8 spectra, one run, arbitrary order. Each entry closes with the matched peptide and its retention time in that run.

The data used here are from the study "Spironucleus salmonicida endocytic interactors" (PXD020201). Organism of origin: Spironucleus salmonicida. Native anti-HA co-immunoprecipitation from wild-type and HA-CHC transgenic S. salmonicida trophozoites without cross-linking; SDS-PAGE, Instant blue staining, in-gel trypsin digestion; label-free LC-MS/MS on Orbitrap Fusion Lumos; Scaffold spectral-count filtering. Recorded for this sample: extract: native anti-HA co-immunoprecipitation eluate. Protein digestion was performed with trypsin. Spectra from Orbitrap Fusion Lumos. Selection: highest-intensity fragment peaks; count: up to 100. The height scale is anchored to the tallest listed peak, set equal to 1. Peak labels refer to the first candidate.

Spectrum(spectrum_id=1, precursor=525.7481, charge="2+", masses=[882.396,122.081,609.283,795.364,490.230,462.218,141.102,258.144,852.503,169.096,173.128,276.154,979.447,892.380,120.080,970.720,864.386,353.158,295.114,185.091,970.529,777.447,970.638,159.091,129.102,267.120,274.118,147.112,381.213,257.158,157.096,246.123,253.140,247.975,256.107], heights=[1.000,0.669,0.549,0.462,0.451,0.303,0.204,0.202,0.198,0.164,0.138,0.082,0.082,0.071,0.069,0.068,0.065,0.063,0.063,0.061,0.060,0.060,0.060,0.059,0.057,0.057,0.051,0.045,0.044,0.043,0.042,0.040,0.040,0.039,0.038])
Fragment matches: 147.112 [y1]; 276.154 [y2]; 462.218 [y4]; 609.283 [y5]; 795.364 [y6]; 882.396 [y7]; 979.447 [y8]; 490.230 [y8^2]; 169.096 [b2]; 129.102 [y1-18]; 258.144 [y2-18]; 864.386 [y7-18]; 141.102 [a2]; 157.096 [int. PS-28]; 185.091 [int. PS]; 246.123 [int. SW-28]; 256.107 [int. SW-18]; 274.118 [int. SW]; 120.080 [immonium F]; 159.091 [immonium W]
Candidates, best first: {"APSWFGEEK": "firm"}
RT: 24.7 min

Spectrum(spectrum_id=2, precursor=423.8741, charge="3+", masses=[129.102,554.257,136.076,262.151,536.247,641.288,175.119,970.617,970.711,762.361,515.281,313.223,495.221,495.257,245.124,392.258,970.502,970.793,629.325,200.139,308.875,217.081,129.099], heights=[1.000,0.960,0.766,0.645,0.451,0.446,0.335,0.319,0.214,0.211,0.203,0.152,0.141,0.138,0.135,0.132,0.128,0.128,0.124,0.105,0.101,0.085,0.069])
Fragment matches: 175.119 [y1]; 262.151 [y2]; 554.257 [y4]; 641.288 [y5]; 200.139 [b2]; 313.223 [b3]; 515.281 [b5]; 629.325 [b6]; 245.124 [y2-17]; 536.247 [y4-18]; 217.081 [int. SE]; 136.076 [immonium Y]
Candidates, best first: {"AKISDNSEYSR": "firm"}
RT: 13.8 min

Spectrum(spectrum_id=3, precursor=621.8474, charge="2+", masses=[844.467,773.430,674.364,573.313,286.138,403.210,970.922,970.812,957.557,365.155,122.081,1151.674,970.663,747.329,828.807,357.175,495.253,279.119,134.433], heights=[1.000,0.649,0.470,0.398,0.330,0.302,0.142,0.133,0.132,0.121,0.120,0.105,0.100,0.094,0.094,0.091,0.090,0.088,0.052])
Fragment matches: 403.210 [y3]; 573.313 [y5]; 674.364 [y6]; 773.430 [y7]; 844.467 [y8]; 957.557 [y9]; 286.138 [b3]
Candidates, best first: {"GDIIAVTGIPMR": "firm"}
RT: 29.6 min

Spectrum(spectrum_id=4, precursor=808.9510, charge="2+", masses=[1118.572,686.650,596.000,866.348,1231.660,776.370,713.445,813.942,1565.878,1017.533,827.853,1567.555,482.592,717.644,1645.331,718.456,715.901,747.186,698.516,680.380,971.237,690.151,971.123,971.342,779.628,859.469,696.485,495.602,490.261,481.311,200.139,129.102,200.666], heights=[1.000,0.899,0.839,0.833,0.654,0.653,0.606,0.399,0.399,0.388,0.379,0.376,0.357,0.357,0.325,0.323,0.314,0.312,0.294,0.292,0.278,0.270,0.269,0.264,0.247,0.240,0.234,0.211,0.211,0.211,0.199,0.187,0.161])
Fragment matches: 490.261 [y4]; 859.469 [y7]; 1017.533 [y9]; 1118.572 [y10]; 1231.660 [y11]; 680.380 [y12^2]; 715.901 [y13^2]; 129.102 [y1-18]; 481.311 [b5-18]
Candidates, best first: {"SVAKLTGTQQLSQQK": "firm"}
RT: 17.4 min

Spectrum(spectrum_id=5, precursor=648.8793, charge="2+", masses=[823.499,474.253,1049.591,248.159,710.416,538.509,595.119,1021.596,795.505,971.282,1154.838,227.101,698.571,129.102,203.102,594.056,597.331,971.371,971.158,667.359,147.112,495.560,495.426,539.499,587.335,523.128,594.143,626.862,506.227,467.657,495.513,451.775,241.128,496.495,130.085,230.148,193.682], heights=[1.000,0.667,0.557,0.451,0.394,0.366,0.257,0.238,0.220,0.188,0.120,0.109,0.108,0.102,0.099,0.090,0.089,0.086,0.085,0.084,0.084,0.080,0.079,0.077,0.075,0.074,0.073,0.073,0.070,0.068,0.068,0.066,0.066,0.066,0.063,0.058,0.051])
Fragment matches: 147.112 [y1]; 248.159 [y2]; 474.253 [y4]; 587.335 [y5]; 597.331 [b5]; 710.416 [b6]; 823.499 [b7]; 1049.591 [b9]; 129.102 [y1-18]; 130.085 [y1-17]; 230.148 [y2-18]; 241.128 [b2-17]; 451.775 [b8-18^2]; 795.505 [a7]; 1021.596 [a9]; 227.101 [int. PE]
Candidates, best first: {"TRPEILLPETK": "firm"}
RT: 23.6 min

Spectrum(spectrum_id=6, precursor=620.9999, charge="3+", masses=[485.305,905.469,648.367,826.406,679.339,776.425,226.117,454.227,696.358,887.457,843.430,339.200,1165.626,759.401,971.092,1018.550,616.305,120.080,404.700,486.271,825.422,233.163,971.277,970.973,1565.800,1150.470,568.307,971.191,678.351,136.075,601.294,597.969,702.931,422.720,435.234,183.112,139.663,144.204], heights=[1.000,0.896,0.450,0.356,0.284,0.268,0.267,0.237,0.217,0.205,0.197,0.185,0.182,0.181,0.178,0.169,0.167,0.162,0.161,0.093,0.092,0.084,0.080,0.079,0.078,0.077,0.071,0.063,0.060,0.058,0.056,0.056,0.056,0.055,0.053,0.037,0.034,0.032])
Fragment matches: 485.305 [y4]; 648.367 [y5]; 776.425 [y6]; 905.469 [y7]; 1018.550 [y8]; 1165.626 [y9]; 568.307 [b5]; 696.358 [b6]; 843.430 [b7]; 759.401 [y6-17]; 887.457 [y7-18]; 339.200 [b3-17]; 454.227 [b4-17]; 678.351 [b6-18]; 679.339 [b6-17]; 825.422 [b7-18]; 826.406 [b7-17]; 226.117 [int. PQ]; 486.271 [int. PQFI]; 120.080 [immonium F]; 136.075 [immonium Y]
Candidates, best first: {"QVKDPQFIEQYPQLK": "firm"}
RT: 24.9 min

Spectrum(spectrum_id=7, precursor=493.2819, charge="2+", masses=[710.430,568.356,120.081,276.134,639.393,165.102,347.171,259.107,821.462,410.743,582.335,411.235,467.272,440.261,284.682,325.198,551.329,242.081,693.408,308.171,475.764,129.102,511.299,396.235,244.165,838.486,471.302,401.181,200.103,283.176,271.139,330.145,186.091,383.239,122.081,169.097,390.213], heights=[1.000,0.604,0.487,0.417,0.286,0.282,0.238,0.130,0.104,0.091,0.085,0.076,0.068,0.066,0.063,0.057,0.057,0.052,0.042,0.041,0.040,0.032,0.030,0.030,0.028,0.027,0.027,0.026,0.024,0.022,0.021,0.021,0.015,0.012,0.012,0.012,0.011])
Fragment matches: 244.165 [y2]; 471.302 [y4]; 568.356 [y5]; 284.682 [y5^2]; 639.393 [y6]; 710.430 [y7]; 838.486 [y8]; 276.134 [b2]; 347.171 [b3]; 129.102 [y1-18]; 383.239 [y3-17]; 551.329 [y5-17]; 693.408 [y7-17]; 821.462 [y8-17]; 411.235 [y8-17^2]; 259.107 [b2-17]; 330.145 [b3-17]; 401.181 [b4-17]; 169.097 [int. AP]; 200.103 [int. QA]; 271.139 [int. QAA]; 325.198 [int. PAR]; 396.235 [int. APAR]; 120.081 [immonium F]
Candidates, best first: {"FQAAPARPK": "firm"}
RT: 14.4 min

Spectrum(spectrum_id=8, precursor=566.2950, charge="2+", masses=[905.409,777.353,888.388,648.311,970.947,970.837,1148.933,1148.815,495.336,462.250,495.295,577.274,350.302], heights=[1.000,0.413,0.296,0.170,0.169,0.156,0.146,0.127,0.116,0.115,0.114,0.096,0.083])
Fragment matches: 462.250 [y4]; 577.274 [y5]; 648.311 [y6]; 777.353 [y7]; 905.409 [y8]; 888.388 [y8-17]
Candidates, best first: {"LIQEADGVMR": "firm"}
RT: 21.0 min